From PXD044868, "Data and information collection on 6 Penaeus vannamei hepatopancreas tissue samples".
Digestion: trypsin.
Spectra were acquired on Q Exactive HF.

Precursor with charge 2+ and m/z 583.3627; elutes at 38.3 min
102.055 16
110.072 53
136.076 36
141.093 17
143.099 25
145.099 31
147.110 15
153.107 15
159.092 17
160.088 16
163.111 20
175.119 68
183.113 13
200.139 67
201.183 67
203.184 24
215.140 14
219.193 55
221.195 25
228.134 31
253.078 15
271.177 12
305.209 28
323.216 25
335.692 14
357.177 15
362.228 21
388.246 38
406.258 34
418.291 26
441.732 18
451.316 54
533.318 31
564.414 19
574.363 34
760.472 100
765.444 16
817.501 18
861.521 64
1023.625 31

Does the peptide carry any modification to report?
Reportable modification: yes; an iTRAQ 8-plex tag on the N-terminus.

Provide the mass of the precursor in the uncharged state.
From (m/z − 1.00728) × 2 we get 1164.711 Da.

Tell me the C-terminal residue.
Arginine (R)

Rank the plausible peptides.
[iTRAQ8plex]-TPVYILR (0.95)

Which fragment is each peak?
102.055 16 none
110.072 53 none
136.076 36 immonium Y
141.093 17 none
143.099 25 none
145.099 31 none
147.110 15 none
153.107 15 none
159.092 17 none
160.088 16 none
163.111 20 none
175.119 68 y1
183.113 13 none
200.139 67 none
201.183 67 none
203.184 24 none
215.140 14 none
219.193 55 none
221.195 25 none
228.134 31 none
253.078 15 none
271.177 12 y2-NH3
305.209 28 none
323.216 25 none
335.692 14 none
357.177 15 none
362.228 21 none
388.246 38 none
406.258 34 b1
418.291 26 none
441.732 18 none
451.316 54 none
533.318 31 none
564.414 19 none
574.363 34 precursor-H2O++
760.472 100 y6
765.444 16 b4
817.501 18 none
861.521 64 none
1023.625 31 none